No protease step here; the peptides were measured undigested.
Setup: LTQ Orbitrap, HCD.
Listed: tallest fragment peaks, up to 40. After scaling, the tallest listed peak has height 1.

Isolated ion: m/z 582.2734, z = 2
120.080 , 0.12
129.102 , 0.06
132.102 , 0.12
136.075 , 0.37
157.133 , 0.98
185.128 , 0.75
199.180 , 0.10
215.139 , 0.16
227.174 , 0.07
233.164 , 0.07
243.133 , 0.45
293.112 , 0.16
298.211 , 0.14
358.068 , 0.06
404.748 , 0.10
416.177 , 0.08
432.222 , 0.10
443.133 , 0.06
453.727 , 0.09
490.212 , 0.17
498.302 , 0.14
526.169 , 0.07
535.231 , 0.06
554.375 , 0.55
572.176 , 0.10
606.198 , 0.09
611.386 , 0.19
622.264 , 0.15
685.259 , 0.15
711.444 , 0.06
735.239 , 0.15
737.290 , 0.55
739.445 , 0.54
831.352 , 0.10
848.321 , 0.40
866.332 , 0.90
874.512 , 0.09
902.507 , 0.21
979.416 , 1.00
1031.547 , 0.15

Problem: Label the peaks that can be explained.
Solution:
  132.102 y1
  432.222 y3
  535.231 y4
  622.264 y5
  737.290 y6
  866.332 y7
  979.416 y8
  490.212 y8 2+
  185.128 b2
  298.211 b3
  848.321 y7-H2O
  157.133 a2
  199.180 internal LL-CO
  215.139 internal LE-CO
  227.174 internal LL
  243.133 internal LE
  443.133 internal DSCH
  136.075 Y immonium

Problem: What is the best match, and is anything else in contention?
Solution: ALLEDSCHYL
Confidence: very high
Apparently also in the isolation window: RLVEIQYEL (2+), giving b4 498.302, b5 611.386, b6 739.445, b7 902.507, b8 1031.547